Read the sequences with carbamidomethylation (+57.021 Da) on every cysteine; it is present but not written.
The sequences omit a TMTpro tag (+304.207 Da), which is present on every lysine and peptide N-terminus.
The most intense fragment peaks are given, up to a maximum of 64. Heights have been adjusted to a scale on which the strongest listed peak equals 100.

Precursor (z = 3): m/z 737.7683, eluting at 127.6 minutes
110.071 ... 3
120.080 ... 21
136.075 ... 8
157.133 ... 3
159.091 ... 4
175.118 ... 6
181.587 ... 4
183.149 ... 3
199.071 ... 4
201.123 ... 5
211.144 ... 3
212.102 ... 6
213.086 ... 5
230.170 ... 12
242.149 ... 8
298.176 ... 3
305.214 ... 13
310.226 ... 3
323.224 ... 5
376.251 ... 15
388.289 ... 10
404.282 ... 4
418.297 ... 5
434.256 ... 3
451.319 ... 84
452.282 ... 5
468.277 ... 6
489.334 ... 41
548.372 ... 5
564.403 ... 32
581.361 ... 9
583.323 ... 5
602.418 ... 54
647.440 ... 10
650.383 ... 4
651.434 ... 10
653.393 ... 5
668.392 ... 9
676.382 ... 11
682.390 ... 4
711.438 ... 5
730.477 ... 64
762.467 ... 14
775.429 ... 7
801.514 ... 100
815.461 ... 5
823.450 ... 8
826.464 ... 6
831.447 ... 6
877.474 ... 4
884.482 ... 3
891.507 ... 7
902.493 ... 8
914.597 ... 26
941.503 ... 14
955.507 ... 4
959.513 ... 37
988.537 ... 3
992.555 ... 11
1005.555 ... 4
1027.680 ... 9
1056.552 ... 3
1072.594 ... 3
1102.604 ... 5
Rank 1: ALLQAILQTEDM[+15.9949]LK - very strong
PTMs: oxidation on M12
Theoretical neutral mass: 2210.2841 Da
Mass error: -0.5 ppm
Cleavages seen: 13 of 13
Protein: Desmoplakin (Dsp, E9Q557)
Location: 784-797
Taxon: Mus musculus
Precursor neutral mass: 2210.283 Da
Peak assignments: 242.15 internal-LQ, 305.21 whole tag, 376.25 b1, 451.32 y1, 489.33 b2, 564.40 y2, 602.42 b3, 647.44 y3-64, 711.44 y3, 730.48 b4, 762.47 y4-64, 801.51 b5, 826.46 y4, 891.51 y5-64, 914.60 b6, 955.51 y5, 992.56 y6-64, 1027.68 b7, 1056.55 y6
Further peaks fit a co-eluting peptide: YISFSGIESALSSLK/3 at m/z 737.42, with 581.36 b2, 651.43 y3, 668.39 b3, 815.46 b4, 902.49 b5, 959.51 b6, 1072.59 b7

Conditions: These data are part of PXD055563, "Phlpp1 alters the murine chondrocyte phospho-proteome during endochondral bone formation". Source species: Mus musculus. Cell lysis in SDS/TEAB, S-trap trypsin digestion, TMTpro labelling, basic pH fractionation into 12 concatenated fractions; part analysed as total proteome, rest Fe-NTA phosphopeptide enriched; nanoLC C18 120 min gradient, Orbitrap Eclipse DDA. Sample details: material: chondrocytes; extract: total protein (unenriched); fraction: 09. Proteolytic enzyme: trypsin.